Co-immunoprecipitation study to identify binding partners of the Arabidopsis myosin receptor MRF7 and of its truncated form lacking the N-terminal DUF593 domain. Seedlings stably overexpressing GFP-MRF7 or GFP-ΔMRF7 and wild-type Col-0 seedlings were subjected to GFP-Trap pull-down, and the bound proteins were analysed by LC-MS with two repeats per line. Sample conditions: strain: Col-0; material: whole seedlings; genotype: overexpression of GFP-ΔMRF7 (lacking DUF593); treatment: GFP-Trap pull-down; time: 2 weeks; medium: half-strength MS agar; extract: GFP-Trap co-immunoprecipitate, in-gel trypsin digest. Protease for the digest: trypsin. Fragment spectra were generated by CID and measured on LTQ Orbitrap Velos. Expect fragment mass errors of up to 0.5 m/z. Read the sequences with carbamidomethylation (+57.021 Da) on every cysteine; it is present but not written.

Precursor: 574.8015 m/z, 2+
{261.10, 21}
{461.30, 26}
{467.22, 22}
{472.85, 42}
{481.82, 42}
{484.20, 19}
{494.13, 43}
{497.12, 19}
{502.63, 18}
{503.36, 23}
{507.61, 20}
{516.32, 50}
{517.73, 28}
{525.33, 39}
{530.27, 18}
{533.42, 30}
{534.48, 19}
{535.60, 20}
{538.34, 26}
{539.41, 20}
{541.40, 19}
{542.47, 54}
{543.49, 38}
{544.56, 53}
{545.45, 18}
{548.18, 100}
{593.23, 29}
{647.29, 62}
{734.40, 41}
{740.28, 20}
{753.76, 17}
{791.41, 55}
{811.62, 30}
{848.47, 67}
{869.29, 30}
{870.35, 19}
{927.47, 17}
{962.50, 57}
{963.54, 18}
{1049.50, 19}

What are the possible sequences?
#1 VSNGGSVSSLGGK	99%

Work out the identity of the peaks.
261.10 y3, 461.30 y5, 548.18 y6, 647.29 y7, 734.40 y8, 791.41 y9, 848.47 y10, 962.50 y11, 481.82 y11++, 1049.50 y12, 525.33 y12++, 530.27 y6-H2O, 484.20 b6-H2O, 927.47 b11-H2O, 963.54 y11 isotope

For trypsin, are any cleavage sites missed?
No missed sites.

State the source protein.
Alpha-L-fucosidase 2 (FUC95A, Q8L7W8), residues 275 to 287 (not unique: other genes encoding it, 3).

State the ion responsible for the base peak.
What appears at m/z 548.18 is y6, namely the last 6 residues (SSLGGK), charge 1+.

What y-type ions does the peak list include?
y3, y5, y6, y7, y8, y9, y10, y11 and y12.